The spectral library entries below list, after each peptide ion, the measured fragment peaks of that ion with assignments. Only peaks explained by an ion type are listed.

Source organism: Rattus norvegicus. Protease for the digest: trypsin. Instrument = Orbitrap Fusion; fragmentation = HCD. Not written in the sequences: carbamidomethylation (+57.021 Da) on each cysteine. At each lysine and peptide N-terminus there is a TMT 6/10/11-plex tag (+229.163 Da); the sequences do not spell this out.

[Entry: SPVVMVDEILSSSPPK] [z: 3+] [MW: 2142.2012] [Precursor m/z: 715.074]
mz, INTENSITY (%), annotation
197.128, 5, internal-PV
201.123, 8, internal-LS
215.102, 8, internal-VD
230.170, 66, whole tag
237.168, 6, y2^2
245.076, 22, internal-DE
285.694, 18, y3^2
317.202, 15, b1
344.145, 8, internal-VDE
346.143, 17, internal-MVD
376.276, 79, y1
473.328, 70, y2
485.328, 6, a3
513.324, 33, b3
570.381, 79, y3
584.398, 7, a4
612.392, 100, b4
657.410, 21, y4
743.432, 80, b5
831.477, 16, y6
842.500, 25, b6
944.562, 6, y7
957.528, 38, b7
1058.571, 9, a8
1086.569, 75, b8
1199.654, 8, b9
Match confidence: 0.99

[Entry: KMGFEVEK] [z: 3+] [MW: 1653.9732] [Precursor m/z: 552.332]
mz, INTENSITY (%), annotation
120.081, 16, Imm-F
230.170, 100, whole tag
294.218, 12, b1^2
359.738, 6, b2^2
376.276, 42, y1
388.249, 14, b3^2
461.784, 10, b4^2
505.319, 22, y2
526.305, 39, b5^2
575.839, 7, b6^2
587.428, 9, b1
604.387, 16, y3
640.360, 7, b7^2
733.430, 6, y4
937.519, 8, y6
1051.602, 11, b5
1068.560, 10, y7
Match confidence: 0.99

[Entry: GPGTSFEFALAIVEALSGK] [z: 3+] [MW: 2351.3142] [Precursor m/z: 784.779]
mz, INTENSITY (%), annotation
120.081, 75, Imm-F
157.134, 9, internal-AL-CO
185.129, 5, internal-AL
201.123, 7, internal-LS
229.118, 6, internal-VE
230.170, 56, whole tag
277.118, 5, internal-FE
287.192, 5, b1
376.277, 24, y1
433.298, 67, y2
520.330, 57, y3
542.315, 9, b4
611.336, 13, b5-H2O
629.346, 19, b5
633.414, 28, y4
704.451, 33, y5
776.415, 16, b6
833.495, 18, y6
905.457, 100, b7
932.562, 11, y7
1024.529, 7, a8
1052.525, 22, b8
1123.563, 73, b9
1236.647, 18, b10
1307.684, 20, b11
Match confidence: 0.99

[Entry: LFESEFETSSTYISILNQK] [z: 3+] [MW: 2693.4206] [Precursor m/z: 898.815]
mz, INTENSITY (%), annotation
120.081, 37, Imm-F
136.075, 27, Imm-Y
161.092, 3, internal-TS-CO
171.076, 9, internal-TS-H2O
173.128, 7, internal-IS-CO
189.087, 3, internal-TS
201.123, 5, internal-IS
230.170, 39, whole tag
249.123, 4, internal-FE-CO
277.118, 12, internal-FE
315.259, 5, a1
343.255, 12, b1
360.156, 8, internal-FET-H2O
376.276, 30, y1
378.166, 3, internal-FET
486.324, 3, y2-H2O
487.308, 7, y2-NH3
490.323, 9, b2
504.335, 22, y2
591.370, 4, a3
601.351, 7, b3-H2O
618.378, 42, y3
619.367, 24, b3
678.404, 3, a4
688.388, 7, b4-H2O
706.398, 19, b4
714.436, 5, y4-NH3
731.462, 36, y4
807.446, 13, a5
817.430, 9, b5-H2O
835.440, 100, b5
844.546, 8, y5
914.552, 4, y6-NH3
931.578, 22, y6
954.514, 9, a6
964.498, 3, b6-H2O
982.508, 43, b6
1044.662, 8, y7
1083.556, 8, a7
1111.551, 42, b7
1194.589, 6, b8-H2O
1212.599, 10, b8
1281.620, 4, b9-H2O
1299.631, 4, b9
1368.652, 4, b10-H2O
1469.701, 5, b11-H2O
Match confidence: 0.99